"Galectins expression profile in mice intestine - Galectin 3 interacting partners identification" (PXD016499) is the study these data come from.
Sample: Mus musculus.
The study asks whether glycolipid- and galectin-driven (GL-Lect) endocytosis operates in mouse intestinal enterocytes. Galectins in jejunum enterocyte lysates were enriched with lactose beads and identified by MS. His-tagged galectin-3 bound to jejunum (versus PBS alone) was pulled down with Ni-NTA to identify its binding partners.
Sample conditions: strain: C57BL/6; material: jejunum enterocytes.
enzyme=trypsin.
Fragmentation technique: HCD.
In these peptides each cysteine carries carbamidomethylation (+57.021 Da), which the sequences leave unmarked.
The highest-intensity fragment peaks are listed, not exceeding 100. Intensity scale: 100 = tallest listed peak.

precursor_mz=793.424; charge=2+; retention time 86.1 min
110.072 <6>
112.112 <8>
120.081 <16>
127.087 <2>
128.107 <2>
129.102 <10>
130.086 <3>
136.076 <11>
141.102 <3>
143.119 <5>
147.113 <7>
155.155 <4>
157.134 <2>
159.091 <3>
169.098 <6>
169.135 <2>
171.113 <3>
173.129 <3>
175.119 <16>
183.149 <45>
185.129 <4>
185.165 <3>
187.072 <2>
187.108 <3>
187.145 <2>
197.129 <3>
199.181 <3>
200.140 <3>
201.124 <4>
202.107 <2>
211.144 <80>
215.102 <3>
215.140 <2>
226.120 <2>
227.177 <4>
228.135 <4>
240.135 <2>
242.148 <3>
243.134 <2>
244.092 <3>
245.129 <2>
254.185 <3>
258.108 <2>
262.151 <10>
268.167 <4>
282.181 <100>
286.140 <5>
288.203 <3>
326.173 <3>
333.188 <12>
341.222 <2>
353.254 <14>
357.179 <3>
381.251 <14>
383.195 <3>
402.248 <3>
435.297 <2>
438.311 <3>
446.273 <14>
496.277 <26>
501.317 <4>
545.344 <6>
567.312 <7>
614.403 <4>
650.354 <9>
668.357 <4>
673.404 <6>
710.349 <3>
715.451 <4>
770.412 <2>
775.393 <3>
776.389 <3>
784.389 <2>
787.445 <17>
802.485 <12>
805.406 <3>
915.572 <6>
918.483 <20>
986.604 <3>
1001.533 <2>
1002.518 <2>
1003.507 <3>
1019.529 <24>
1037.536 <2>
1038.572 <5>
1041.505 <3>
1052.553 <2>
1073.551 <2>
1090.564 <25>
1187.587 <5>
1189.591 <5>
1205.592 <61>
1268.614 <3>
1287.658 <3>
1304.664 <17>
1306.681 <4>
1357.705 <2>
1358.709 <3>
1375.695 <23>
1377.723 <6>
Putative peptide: [Delta:H(2)C(2)]-LAAVDATMNQVLASR (prob. 90%)
Calculated mass: 1584.8294 Da
Species: Mus musculus
Residues the ladder does not order: L1-A2
Explained peaks:
* 175.12 = y1
* 262.15 = y2
* 333.19 = y3
* 446.27 = y4
* 545.34 = y5
* 673.40 = y6
* 787.45 = y7
* 918.48 = y8
* 1019.53 = y9
* 1090.56 = y10
* 1205.59 = y11
* 1304.66 = y12
* 1375.70 = y13
* 211.14 = b2
* 282.18 = b3
* 381.25 = b4
* 496.28 = b5
* 567.31 = b6
* 668.36 = b7
* 1041.51 = b10
* 245.13 = y2-NH3
* 770.41 = y7-NH3
* 1001.53 = y9-H2O
* 1002.52 = y9-NH3
* 1073.55 = y10-NH3
* 1187.59 = y11-H2O
* 1357.71 = y13-H2O
* 650.35 = b7-H2O
* 1306.68 = b13-H2O
* 112.11 = a1
* 183.15 = a2
* 254.19 = a3
* 353.25 = a4
* 143.12 = AV-CO internal
* 157.13 = LA-CO internal
* 171.11 = AV internal
* 185.13 = LA internal
* 187.07 = DA internal
* 187.11 = VD-CO internal
* 200.14 = QV-CO internal
* 215.10 = VD internal
* 228.14 = QV internal
* 242.15 = AAV internal
* 286.14 = AVD internal
* 357.18 = AAVD internal
* 1358.71 = y13-H2O iso1